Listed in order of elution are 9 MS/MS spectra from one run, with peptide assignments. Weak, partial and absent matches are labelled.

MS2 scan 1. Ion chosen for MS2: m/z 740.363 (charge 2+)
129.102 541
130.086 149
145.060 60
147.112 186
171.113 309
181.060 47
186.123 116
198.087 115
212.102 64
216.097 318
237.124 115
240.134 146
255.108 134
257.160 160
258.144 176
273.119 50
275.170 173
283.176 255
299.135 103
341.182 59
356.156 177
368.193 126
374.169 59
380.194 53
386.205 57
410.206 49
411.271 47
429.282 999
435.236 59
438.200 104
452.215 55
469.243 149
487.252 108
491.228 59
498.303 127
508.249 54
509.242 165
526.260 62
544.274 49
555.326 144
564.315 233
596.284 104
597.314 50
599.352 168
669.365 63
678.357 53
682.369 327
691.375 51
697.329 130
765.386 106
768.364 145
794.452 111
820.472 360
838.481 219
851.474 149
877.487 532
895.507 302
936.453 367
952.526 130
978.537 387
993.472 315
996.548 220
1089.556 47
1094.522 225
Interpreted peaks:
| m/z | ion |
|---|---|
| 129.102 | y1-H2O |
| 130.086 | y1-NH3 |
| 145.060 | int(GS) |
| 147.112 | y1 |
| 171.113 | b2 |
| 186.123 | int(GK) |
| 198.087 | int(SQ-H2O) |
| 216.097 | int(SQ) |
| 240.134 | b3-H2O |
| 255.108 | int(GSQ-H2O) |
| 258.144 | b3 |
| 273.119 | int(GSQ) |
| 283.176 | int(PGK) |
| 341.182 | int(PAAT) |
| 368.193 | b4-H2O |
| 374.169 | int(GSQT) |
| 386.205 | b4 |
| 411.271 | y4-H2O |
| 429.282 | y4 |
| 469.243 | b5-H2O |
| 487.252 | b5 |
| 498.303 | y5-H3PO4 |
| 526.260 | b6-H2O |
| 544.274 | b6 |
| 596.284 | y5 |
| 599.352 | y6-H3PO4 |
| 691.375 | precursor-H3PO4^2+ |
| 697.329 | y6 |
| 765.386 | b9-H2O |
| 768.364 | y7 |
| 838.481 | y9-H3PO4 |
| 895.507 | y10-H3PO4 |
| 936.453 | y9 |
| 993.472 | y10 |
| 996.548 | y11-H3PO4 |
| 1094.522 | y11 |
Peptide candidates: {"LGSQTGPAATS(+79.97)PGKK": 0.99}
Modified residues: phosphorylation on S11
Molecular formula: C59H103N18O24P
Calculated mass: 1478.7130 Da
Bonds covered: 10 of 14
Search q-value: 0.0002
Order not fixed by the main ion series: L1-G2, P7-A8, P12-K14

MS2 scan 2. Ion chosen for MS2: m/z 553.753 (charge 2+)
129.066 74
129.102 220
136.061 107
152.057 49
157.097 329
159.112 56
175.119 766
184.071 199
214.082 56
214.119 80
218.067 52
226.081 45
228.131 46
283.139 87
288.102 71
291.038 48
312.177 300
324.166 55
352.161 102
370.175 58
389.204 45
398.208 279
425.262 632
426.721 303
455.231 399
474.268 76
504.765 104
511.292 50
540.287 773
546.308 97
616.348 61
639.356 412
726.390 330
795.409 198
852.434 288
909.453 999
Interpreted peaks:
| m/z | ion |
|---|---|
| 129.102 | a2 |
| 157.097 | b2 |
| 175.119 | y1 |
| 214.119 | b3 |
| 283.139 | b4-H3PO4 |
| 312.177 | y2 |
| 370.175 | b5-H3PO4 |
| 398.208 | y7-H3PO4^2+ |
| 425.262 | y3 |
| 426.721 | y8-H3PO4^2+ |
| 455.231 | y9-H3PO4^2+ |
| 504.765 | precursor-H3PO4^2+ |
| 540.287 | y4 |
| 639.356 | y5 |
| 726.390 | y6 |
| 795.409 | y7-H3PO4 |
| 852.434 | y8-H3PO4 |
| 909.453 | y9-H3PO4 |
Peptide candidates: {"VGGS(+79.97)SVDLHR": 0.95}
Modified residues: phosphorylation on S4
Molecular formula: C42H72N15O18P
Calculated mass: 1105.4917 Da
Bonds covered: 8 of 9
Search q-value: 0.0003
Order not fixed by the main ion series: V1-G2

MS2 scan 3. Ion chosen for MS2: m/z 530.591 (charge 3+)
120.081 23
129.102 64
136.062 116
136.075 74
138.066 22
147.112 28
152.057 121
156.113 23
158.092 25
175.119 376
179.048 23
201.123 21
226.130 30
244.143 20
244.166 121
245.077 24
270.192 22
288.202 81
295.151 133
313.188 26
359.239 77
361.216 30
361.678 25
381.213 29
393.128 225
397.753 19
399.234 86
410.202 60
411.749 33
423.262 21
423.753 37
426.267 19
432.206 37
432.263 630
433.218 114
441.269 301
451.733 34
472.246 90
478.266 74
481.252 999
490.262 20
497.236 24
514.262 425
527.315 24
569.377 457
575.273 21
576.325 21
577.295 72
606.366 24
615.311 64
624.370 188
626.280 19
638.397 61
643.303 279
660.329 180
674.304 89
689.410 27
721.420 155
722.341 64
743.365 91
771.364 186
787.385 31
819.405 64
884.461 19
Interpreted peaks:
| m/z | ion |
|---|---|
| 129.102 | y1-H2O |
| 147.112 | y1 |
| 244.166 | y2 |
| 270.192 | b2 |
| 313.188 | y3-H3PO4 |
| 361.216 | y7-H3PO4^2+ |
| 361.678 | y6^2+ |
| 399.234 | b3 |
| 410.202 | y7^2+ |
| 426.267 | y4-H3PO4 |
| 497.236 | b4-NH3 |
| 514.262 | b4 |
| 527.315 | y5-H3PO4 |
| 615.311 | a5 |
| 624.370 | y6-H3PO4 |
| 626.280 | b5-NH3 |
| 643.303 | b5 |
| 721.420 | y7-H3PO4 |
| 722.341 | y6 |
| 743.365 | a6 |
| 771.364 | b6 |
| 819.405 | y7 |
Peptide candidates: {"RLEDEQPPTLS(+79.97)PK": 0.95}
Modified residues: phosphorylation on S11
Molecular formula: C65H109N18O26P
Calculated mass: 1588.7498 Da
Bonds covered: 8 of 12
Order not fixed by the main ion series: R1-L2, P8-S11

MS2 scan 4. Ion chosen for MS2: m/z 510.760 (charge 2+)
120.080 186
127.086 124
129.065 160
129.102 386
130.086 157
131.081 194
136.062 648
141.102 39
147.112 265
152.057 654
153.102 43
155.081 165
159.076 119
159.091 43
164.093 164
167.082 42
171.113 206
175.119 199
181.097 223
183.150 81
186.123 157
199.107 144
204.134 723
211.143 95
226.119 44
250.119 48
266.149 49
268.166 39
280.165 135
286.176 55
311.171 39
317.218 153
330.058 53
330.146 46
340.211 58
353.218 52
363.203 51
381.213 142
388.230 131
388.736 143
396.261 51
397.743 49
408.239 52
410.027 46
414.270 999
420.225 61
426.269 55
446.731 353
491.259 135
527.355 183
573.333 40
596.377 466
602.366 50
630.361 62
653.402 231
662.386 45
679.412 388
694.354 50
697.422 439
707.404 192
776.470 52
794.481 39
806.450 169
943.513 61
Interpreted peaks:
| m/z | ion |
|---|---|
| 129.065 | b2 |
| 129.102 | y1-H2O |
| 130.086 | y1-NH3 |
| 147.112 | y1 |
| 186.123 | y2-H2O |
| 204.134 | y2 |
| 226.119 | b3 |
| 268.166 | int(PLG) |
| 317.218 | y3 |
| 396.261 | y4-H2O |
| 397.743 | y8-H3PO4^2+ |
| 414.270 | y4 |
| 446.731 | y8^2+ |
| 527.355 | y5 |
| 596.377 | y6-H3PO4 |
| 694.354 | y6 |
| 697.422 | y7-H3PO4 |
| 794.481 | y8-H3PO4 |
Peptide candidates: {"AGPTS(+79.97)LPLGK": 0.99}
Modified residues: phosphorylation on S5
Molecular formula: C42H74N11O16P
Calculated mass: 1019.5053 Da
Bonds covered: 8 of 9
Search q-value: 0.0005
Order not fixed by the main ion series: A1-G2

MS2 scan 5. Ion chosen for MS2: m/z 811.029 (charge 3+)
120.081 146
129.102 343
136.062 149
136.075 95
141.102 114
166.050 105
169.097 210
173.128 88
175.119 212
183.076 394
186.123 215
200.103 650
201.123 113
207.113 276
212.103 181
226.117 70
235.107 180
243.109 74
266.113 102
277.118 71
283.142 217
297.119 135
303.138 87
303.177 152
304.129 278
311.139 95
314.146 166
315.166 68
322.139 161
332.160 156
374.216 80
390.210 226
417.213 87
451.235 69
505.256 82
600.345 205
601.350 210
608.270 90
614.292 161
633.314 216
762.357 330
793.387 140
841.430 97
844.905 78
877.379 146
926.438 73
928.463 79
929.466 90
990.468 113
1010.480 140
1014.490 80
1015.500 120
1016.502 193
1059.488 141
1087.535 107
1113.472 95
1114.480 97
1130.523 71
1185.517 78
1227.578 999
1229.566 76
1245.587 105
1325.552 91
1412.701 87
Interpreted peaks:
| m/z | ion |
|---|---|
| 120.081 | immonium F |
| 136.075 | immonium Y |
| 141.102 | int(PA-CO) |
| 169.097 | int(PA) |
| 175.119 | y1 |
| 183.076 | b2-NH3 |
| 186.123 | int(GK) |
| 200.103 | b2 |
| 207.113 | int(AY-CO) |
| 212.103 | int(NP) |
| 235.107 | int(AY) |
| 243.109 | int(QN) |
| 277.118 | int(FE) |
| 283.142 | int(NPA) |
| 297.119 | b3-NH3 |
| 303.177 | y3 |
| 311.139 | int(YF) |
| 314.146 | b3 |
| 315.166 | int(EGK) |
| 332.160 | int(PAY) |
| 374.216 | y4 |
| 505.256 | y5 |
| 608.270 | int(PAYFE) |
| 614.292 | y13-H3PO4^2+ |
| 633.314 | y7 |
| 762.357 | y8 |
| 844.905 | y17-H3PO4^2+ |
| 877.379 | y9 |
| 926.438 | y18-H3PO4^2+ |
| 990.468 | y10 |
| 1010.480 | y20-H3PO4^2+ |
| 1130.523 | y12-H3PO4 |
| 1227.578 | y13-H3PO4 |
| 1325.552 | y13 |
| 1412.701 | y15-H3PO4 |
Peptide candidates: {"AQNPAYFEGKPAS(+79.97)LDEGAMAGAR": 0.99}
Modified residues: phosphorylation on S13
Molecular formula: C101H156N29O37PS
Calculated mass: 2430.0675 Da
Bonds covered: 11 of 22
Order not fixed by the main ion series: A1-Q2, P4-K10, P11-S13, G17-A18, G21-A22

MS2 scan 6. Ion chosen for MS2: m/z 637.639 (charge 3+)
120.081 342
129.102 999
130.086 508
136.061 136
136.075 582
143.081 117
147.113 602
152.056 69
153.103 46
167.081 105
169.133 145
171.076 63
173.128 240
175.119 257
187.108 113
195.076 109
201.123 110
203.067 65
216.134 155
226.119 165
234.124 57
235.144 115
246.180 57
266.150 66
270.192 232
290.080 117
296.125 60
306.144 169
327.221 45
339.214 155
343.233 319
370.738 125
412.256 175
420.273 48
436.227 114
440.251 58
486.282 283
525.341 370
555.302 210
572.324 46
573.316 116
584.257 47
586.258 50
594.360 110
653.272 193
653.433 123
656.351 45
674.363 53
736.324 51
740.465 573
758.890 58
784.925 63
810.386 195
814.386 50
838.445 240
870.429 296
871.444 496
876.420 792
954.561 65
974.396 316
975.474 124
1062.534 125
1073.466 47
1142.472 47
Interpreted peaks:
| m/z | ion |
|---|---|
| 120.081 | immonium F |
| 129.102 | y1-H2O |
| 130.086 | y1-NH3 |
| 147.113 | y1 |
| 187.108 | int(VS) |
| 203.067 | int(SD) |
| 216.134 | int(SK) |
| 246.180 | y2 |
| 270.192 | b2 |
| 327.221 | y6-H3PO4^2+ |
| 339.214 | b3-H3PO4 |
| 343.233 | y3 |
| 370.738 | y7-H3PO4^2+ |
| 412.256 | y4-H3PO4 |
| 420.273 | y8-H3PO4^2+ |
| 486.282 | b4-H3PO4 |
| 525.341 | y5-H3PO4 |
| 573.316 | b5-H3PO4 |
| 584.257 | b4 |
| 653.433 | y6-H3PO4 |
| 674.363 | b6-H3PO4 |
| 740.465 | y7-H3PO4 |
| 838.445 | y7 |
| 876.420 | b8-H3PO4 |
| 954.561 | y9-H3PO4 |
| 974.396 | b8 |
| 1073.466 | b9 |
Peptide candidates: {"RIS(+79.97)FSTSDVSKLS(+79.97)PVK": 0.98}
Modified residues: phosphorylation on S3 and phosphorylation on S13
Molecular formula: C77H133N21O31P2
Calculated mass: 1909.8952 Da
Bonds covered: 7 of 15
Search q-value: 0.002
Order not fixed by the main ion series: R1-I2, S3-F4, S5-D8, S10-S13

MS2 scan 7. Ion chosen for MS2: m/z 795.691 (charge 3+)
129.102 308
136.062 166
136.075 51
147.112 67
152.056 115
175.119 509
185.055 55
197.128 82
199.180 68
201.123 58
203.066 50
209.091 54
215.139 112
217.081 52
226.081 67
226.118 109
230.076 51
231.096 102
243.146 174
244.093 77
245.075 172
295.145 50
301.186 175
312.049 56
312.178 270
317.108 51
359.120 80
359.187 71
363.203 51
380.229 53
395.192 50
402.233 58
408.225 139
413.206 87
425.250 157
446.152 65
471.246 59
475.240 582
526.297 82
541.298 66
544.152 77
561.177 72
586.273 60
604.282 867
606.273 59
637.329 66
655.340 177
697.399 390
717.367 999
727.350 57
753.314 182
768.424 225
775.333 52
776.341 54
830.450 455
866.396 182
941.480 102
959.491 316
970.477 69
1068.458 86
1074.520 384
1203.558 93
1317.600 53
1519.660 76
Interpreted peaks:
| m/z | ion |
|---|---|
| 136.075 | immonium Y |
| 175.119 | y1 |
| 185.055 | int(SD-H2O) |
| 197.128 | int(IT-H2O) |
| 201.123 | int(IS) |
| 203.066 | int(SD) |
| 215.139 | int(IT) |
| 217.081 | int(ED-CO) |
| 226.081 | int(NE-H2O) |
| 226.118 | b2-NH3 |
| 230.076 | int(DN) |
| 231.096 | int(TE) |
| 243.146 | b2 |
| 244.093 | int(NE) |
| 245.075 | int(ED) |
| 312.178 | y2 |
| 317.108 | int(SDN) |
| 359.120 | int(DNE) |
| 359.187 | y5^2+ |
| 425.250 | b4-H3PO4 |
| 446.152 | int(SDNE) |
| 471.246 | y7-H2O^2+ |
| 475.240 | y3 |
| 526.297 | b5-H3PO4 |
| 586.273 | y4-H2O |
| 604.282 | y4 |
| 655.340 | b6-H3PO4 |
| 717.367 | y5 |
| 753.314 | b6 |
| 768.424 | b7-H3PO4 |
| 830.450 | y6 |
| 866.396 | b7 |
| 941.480 | y7-H2O |
| 959.491 | y7 |
| 970.477 | b9-H3PO4 |
| 1068.458 | b9 |
| 1074.520 | y8 |
| 1203.558 | y9 |
| 1317.600 | y10 |
| 1519.660 | y12 |
Peptide candidates: {"KNS(+79.97)ITEISDNEDELLEYHR": 0.85, "KNSIT(+79.97)EISDNEDELLEYHR": 0.15}
Modified residues: phosphorylation on S3
Molecular formula: C97H154N27O41P
Calculated mass: 2384.0533 Da
Bonds covered: 13 of 18
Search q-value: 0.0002
Order not fixed by the main ion series: K1-N2, S3-E6, S8-D9

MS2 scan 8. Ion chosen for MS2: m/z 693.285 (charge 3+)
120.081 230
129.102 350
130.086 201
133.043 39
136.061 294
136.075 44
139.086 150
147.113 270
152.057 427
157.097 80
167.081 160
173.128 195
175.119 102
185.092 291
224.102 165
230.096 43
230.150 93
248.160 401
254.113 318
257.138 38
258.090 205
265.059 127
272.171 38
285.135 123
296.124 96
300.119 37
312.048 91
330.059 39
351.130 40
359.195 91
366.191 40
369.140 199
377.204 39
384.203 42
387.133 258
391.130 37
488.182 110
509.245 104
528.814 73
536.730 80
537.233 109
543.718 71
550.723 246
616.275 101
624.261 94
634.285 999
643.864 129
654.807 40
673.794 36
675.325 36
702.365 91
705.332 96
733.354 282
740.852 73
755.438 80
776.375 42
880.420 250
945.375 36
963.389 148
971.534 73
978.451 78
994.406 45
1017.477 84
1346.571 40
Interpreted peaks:
| m/z | ion |
|---|---|
| 120.081 | immonium F |
| 129.102 | y1-H2O |
| 130.086 | y1-NH3 |
| 133.043 | immonium C(cam) |
| 147.113 | y1 |
| 157.097 | int(PS-CO) |
| 167.081 | b2-H3PO4 |
| 185.092 | int(PS) |
| 230.096 | int(PC(+57.02)-CO) |
| 230.150 | y2-H2O |
| 248.160 | y2 |
| 254.113 | b3-H3PO4 |
| 257.138 | int(FH-CO) |
| 258.090 | int(PC(+57.02)) |
| 265.059 | b2 |
| 285.135 | int(FH) |
| 300.119 | int(PSD) |
| 359.195 | y3-H2O |
| 369.140 | b4-H3PO4 |
| 377.204 | y3 |
| 384.203 | int(HFV) |
| 387.133 | int(PC(+57.02)E) |
| 391.130 | int(C(+57.02)ET) |
| 488.182 | int(PC(+57.02)ET) |
| 509.245 | y8^2+ |
| 537.233 | y4 |
| 550.723 | b11-H3PO4^2+ |
| 616.275 | y5-H2O |
| 624.261 | b12-H3PO4^2+ |
| 634.285 | y5 |
| 654.807 | y11^2+ |
| 673.794 | b13-H3PO4^2+ |
| 705.332 | y12^2+ |
| 733.354 | y6 |
| 740.852 | y13^2+ |
| 880.420 | y7 |
| 963.389 | b10-H3PO4 |
| 1017.477 | y8 |
| 1346.571 | b13-H3PO4 |
Peptide candidates: {"S(+79.97)PSDMATSGFHFVPC(+57.02)ETK": 0.85, "SPS(+79.97)DMATSGFHFVPC(+57.02)ETK": 0.10}
Modified residues: phosphorylation on S1 and carbamidomethylation on C15
Molecular formula: C86H129N22O32PS2
Calculated mass: 2076.8322 Da
Bonds covered: 12 of 17
Order not fixed by the main ion series: S1-P2, S3-M5, S8-F10

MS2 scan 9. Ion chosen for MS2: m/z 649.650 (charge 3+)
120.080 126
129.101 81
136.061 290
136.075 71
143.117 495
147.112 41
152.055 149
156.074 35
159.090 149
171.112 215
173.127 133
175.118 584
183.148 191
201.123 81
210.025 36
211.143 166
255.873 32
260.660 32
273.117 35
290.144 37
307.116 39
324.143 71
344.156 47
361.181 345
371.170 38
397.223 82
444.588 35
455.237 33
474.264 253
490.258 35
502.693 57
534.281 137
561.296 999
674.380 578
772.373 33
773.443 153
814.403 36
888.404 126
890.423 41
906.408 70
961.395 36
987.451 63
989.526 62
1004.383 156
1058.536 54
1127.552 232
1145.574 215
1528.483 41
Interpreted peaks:
| m/z | ion |
|---|---|
| 143.117 | a2 |
| 159.090 | immonium W |
| 171.112 | b2 |
| 173.127 | int(LS-CO) |
| 175.118 | y1 |
| 183.148 | int(PL-CO) |
| 201.123 | int(LS) |
| 211.143 | int(PL) |
| 273.117 | y2-NH3 |
| 290.144 | y2 |
| 324.143 | int(WH) |
| 344.156 | y3-NH3 |
| 361.181 | y3 |
| 397.223 | int(PLW) |
| 474.264 | y4 |
| 534.281 | int(PLWH) |
| 561.296 | y5 |
| 674.380 | y6 |
| 773.443 | y7 |
| 989.526 | y9 |
| 1058.536 | y10-H3PO4 |
| 1145.574 | y11-H3PO4 |
Peptide candidates: {"VAPLWHSS(+79.97)SEVLSLADR": 0.80, "VAPLWHSSS(+79.97)EVLSLADR": 0.10, "VAPLWHS(+79.97)SSEVLSLADR": 0.10}

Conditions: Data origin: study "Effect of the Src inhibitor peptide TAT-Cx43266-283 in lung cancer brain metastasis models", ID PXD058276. The analysed material came from Mus musculus. Lysis in 8 M urea/HEPES with phosphatase inhibitors, reduction with DTT, alkylation with iodoacetamide, immobilized trypsin digestion, AssayMAP Bravo desalting and TiO2 phosphopeptide enrichment; LC-MS/MS on a Q Exactive. Recorded for this sample: extract: phosphopeptides (titanium dioxide enrichment). Digestion of the proteins employed trypsin. Acquisition was done on Q Exactive.